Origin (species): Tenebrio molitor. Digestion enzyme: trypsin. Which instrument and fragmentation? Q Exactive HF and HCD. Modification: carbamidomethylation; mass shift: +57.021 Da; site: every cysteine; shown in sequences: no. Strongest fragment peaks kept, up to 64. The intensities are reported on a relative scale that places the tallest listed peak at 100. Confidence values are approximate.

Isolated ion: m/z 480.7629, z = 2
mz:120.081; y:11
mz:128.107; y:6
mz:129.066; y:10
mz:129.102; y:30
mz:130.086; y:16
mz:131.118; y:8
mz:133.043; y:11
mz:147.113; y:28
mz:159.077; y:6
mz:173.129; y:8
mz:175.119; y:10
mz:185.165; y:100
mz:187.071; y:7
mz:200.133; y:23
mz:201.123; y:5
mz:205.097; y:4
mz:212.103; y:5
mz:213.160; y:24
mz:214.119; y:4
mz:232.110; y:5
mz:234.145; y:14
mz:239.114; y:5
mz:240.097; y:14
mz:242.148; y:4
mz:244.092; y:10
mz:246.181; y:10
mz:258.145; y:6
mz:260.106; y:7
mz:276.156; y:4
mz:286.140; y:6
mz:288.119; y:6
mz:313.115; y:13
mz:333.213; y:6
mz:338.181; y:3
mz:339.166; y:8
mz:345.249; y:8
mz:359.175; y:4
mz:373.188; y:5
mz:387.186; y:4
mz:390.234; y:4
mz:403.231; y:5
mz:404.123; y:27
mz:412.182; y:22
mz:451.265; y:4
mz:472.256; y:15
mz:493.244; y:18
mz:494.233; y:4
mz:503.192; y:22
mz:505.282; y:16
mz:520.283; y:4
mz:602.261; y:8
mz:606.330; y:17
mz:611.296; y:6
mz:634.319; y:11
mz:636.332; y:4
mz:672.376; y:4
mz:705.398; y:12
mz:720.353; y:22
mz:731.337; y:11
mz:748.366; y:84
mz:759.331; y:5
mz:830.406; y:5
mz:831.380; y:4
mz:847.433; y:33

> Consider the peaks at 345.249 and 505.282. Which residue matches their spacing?
The residue mass of cysteine (C) with carbamidomethylation is 160.031, which matches the gap of 160.033.

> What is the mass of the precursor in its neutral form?
959.511 Da, found by subtracting 1.00728 from the m/z and multiplying the difference by 2.

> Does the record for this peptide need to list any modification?
No modification to report.

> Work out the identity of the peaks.
147.113  y1
246.181  y2
345.249  y3
505.282  y4
634.319  y5
748.366  y6
847.433  y7
213.160  b2
129.102  y1-H2O
130.086  y1-NH3
731.337  y6-NH3
830.406  y7-NH3
185.165  a2
214.119  internal-VN
232.110  internal-CV-CO
244.092  internal-NE
260.106  internal-CV
359.175  internal-CVV
404.123  internal-NEC
503.192  internal-VNEC
133.043  imm C(cam)

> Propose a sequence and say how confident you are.
1) IVNECVVK	0.99

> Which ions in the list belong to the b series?
b2.

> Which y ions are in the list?
y1, y2, y3, y4, y5, y6 and y7.

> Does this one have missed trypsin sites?
Missed cleavages: none.